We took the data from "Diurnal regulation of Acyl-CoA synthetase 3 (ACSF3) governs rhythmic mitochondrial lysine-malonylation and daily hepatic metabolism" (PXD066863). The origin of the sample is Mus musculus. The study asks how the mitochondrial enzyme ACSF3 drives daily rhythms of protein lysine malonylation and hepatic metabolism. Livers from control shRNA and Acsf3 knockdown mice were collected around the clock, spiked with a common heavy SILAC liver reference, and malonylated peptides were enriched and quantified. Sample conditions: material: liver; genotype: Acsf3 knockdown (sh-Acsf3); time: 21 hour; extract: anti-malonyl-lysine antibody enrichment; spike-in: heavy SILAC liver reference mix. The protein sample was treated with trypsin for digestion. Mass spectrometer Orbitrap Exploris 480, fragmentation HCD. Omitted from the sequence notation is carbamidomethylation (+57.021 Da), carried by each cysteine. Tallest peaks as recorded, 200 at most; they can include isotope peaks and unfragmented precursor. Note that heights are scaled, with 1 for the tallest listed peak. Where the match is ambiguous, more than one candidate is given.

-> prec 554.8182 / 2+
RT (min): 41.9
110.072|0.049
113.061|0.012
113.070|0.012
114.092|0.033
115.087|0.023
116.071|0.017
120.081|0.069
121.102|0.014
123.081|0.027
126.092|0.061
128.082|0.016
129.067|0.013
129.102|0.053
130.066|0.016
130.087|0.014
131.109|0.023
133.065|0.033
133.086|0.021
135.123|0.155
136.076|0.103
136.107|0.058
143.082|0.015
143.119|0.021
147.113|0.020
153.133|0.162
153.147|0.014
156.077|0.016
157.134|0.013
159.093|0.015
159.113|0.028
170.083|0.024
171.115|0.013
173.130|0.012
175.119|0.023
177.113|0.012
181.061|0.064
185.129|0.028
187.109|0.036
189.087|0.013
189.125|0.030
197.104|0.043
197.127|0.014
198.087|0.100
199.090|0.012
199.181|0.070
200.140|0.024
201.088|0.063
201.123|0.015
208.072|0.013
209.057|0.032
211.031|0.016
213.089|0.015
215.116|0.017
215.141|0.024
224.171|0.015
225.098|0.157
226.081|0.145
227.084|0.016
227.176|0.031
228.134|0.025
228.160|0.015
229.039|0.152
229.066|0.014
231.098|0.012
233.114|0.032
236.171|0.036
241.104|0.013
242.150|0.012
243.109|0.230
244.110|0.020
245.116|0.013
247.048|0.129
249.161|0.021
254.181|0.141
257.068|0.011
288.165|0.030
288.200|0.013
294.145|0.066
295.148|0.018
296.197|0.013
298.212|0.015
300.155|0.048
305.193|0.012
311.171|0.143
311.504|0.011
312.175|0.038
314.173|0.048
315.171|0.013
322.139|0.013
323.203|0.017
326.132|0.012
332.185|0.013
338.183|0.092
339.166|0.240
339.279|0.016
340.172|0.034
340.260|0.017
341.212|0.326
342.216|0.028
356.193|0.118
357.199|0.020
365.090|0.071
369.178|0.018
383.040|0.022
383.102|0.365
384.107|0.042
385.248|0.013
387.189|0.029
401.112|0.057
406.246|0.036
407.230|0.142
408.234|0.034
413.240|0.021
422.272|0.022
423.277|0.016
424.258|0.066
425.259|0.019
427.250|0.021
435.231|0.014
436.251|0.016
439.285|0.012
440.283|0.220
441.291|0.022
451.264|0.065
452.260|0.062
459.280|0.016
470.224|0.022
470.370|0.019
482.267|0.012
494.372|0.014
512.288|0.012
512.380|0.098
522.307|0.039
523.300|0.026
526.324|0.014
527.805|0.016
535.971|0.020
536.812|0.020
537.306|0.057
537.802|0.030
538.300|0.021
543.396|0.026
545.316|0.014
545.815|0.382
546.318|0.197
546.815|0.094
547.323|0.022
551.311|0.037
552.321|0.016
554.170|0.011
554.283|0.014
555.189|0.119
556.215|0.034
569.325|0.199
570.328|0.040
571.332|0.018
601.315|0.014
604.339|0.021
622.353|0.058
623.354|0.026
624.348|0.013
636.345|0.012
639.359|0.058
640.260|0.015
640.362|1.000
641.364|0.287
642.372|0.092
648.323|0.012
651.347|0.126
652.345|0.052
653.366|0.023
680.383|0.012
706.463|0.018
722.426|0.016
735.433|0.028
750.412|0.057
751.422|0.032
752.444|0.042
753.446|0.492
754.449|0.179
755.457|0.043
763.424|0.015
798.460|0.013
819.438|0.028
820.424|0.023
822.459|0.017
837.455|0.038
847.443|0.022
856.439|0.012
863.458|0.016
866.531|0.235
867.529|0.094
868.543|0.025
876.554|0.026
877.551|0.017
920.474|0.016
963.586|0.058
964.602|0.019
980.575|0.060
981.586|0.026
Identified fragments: 135.123 y1-H2O | 136.107 y1-NH3 | 153.133 y1 | 157.134 int(IA-CO) | 159.113 int(VS-CO) | 185.129 int(IA) | 187.109 int(VS) | 189.087 int(ST) | 199.181 int(LI-CO) | 200.140 int(NL-CO) | 201.088 int(AE) | 215.116 a2 | 225.098 b2-H2O | 226.081 b2-NH3 | 227.084 b2-NH3+i | 227.176 int(LI) | 228.134 int(NL) | 236.171 y2-H2O | 243.109 b2 | 244.110 b2+i | 254.181 y2 | 298.212 int(LIA) | 300.155 int(AEV) | 314.173 int(IAE) | 323.203 y3-H2O | 338.183 b3-H2O | 339.166 b3-NH3 | 340.172 b3-NH3+i | 341.212 y3 | 342.216 y3+i | 356.193 b3 | 357.199 b3+i | 387.189 int(AEVS) | 413.240 int(IAEV) | 422.272 y4-H2O | 440.283 y4 | 451.264 b4-H2O | 522.307 b5-H2O | 545.815 precursor-H2O(2+) | 546.318 precursor-H2O(2+)+i | 546.815 precursor-H2O(2+)+2i | 551.311 y5-H2O | 569.325 y5 | 570.328 y5+i | 571.332 y5+2i | 622.353 y6-H2O | 623.354 y6-H2O+i | 640.362 y6 | 641.364 y6+i | 642.372 y6+2i | 651.347 b6-H2O | 652.345 b6-H2O+i | 735.433 y7-H2O | 750.412 b7-H2O | 751.422 b7-H2O+i | 753.446 y7 | 754.449 y7+i | 755.457 y7+2i | 837.455 b8-H2O | 866.531 y8 | 867.529 y8+i | 980.575 y9 | 981.586 y9+i
Leading candidate: QNLIAEVSTK(+6)
P(correct): 99%
Elemental formula: C41[13C]6H83N13O17 | Theoretical neutral mass: 1107.6231 Da | Precursor mass error: -1.1 ppm | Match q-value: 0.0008 | From protein: Carbamoyl-phosphate synthase [ammonia], mitochondrial (Cps1, Q8C196) | Observed mass: 1107.622 Da | Order not shown by the fragments: none